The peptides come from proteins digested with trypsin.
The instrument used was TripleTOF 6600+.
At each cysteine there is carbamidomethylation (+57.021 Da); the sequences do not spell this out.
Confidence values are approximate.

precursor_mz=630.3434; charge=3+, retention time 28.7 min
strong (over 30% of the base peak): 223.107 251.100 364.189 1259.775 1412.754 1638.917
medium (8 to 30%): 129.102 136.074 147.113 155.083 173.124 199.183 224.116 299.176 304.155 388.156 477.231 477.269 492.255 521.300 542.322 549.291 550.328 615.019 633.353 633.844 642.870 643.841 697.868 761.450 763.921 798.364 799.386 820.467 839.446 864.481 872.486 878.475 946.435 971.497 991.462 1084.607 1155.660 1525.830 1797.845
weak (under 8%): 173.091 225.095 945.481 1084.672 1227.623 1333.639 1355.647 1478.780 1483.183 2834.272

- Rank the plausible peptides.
  SYLIEQASHVVIPSFAK
Probability correct: 99%
Not ruled out: none close

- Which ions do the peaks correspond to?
  y1-18 at 129.102, imm Y at 136.074, y1 at 147.113, a2 at 223.107, b2 at 251.100, b3 at 364.189, b4 at 477.269, y12-18^2 at 633.353, y12-17^2 at 633.844, y13-18^2 at 697.868, y7 at 761.450, y10 at 1084.607, y11 at 1155.660, b11 at 1227.623, y13 at 1412.754, y14 at 1525.830, y15 at 1638.917

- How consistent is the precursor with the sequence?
  Error in ppm: -0.6 (calculated m/z 630.3438).